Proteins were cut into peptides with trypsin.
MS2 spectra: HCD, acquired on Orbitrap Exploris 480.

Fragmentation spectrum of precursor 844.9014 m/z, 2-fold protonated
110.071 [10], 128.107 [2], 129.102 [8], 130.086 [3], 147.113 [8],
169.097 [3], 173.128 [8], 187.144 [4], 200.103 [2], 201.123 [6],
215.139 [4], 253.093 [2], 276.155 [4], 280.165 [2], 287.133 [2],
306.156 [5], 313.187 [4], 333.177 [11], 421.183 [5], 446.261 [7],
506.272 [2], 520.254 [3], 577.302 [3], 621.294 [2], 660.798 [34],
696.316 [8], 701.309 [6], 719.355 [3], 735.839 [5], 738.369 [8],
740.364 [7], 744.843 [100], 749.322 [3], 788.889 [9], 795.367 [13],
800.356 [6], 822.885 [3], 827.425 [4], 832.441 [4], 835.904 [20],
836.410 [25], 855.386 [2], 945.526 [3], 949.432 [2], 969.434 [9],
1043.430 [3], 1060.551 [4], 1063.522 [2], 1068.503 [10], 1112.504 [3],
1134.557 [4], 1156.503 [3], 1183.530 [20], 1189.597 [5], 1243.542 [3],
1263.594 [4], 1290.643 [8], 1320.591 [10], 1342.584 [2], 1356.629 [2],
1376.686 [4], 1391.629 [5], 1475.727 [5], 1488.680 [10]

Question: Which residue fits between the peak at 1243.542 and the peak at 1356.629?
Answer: The difference is 113.087, which corresponds to leucine or isoleucine (L/I), residue mass 113.084.

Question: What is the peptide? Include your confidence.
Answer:
- VTPAHDVNDYMLGEK: 99%

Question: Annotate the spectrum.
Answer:
y1	147.113
y2	276.155
y3	333.177
y4	446.261
y5	577.302
y6	740.364
y7	855.386
y8	969.434
y9	1068.503
y10	1183.530
y11	1320.591
y11++	660.798
y12	1391.629
y12++	696.316
y13	1488.680
y13++	744.843
y14++	795.367
b2	201.123
b5	506.272
b6	621.294
b9	949.432
b10	1112.504
b11	1243.542
b12	1356.629
y1-H2O	129.102
y1-NH3	130.086
y13-H2O++	735.839
b3-H2O	280.165
a2	173.128
int PA	169.097
int HD	253.093
int PAH	306.156
int PAHD	421.183
int PAHDV	520.254
immonium H	110.071
Another precursor seems to contribute: ITGQTEDLLDEAKEK/2 at m/z 845.43, with b2 215.139, y6 719.355, y7 832.441, y8 945.526, y9 1060.551, y10 1189.597, y11 1290.643, y13 1475.727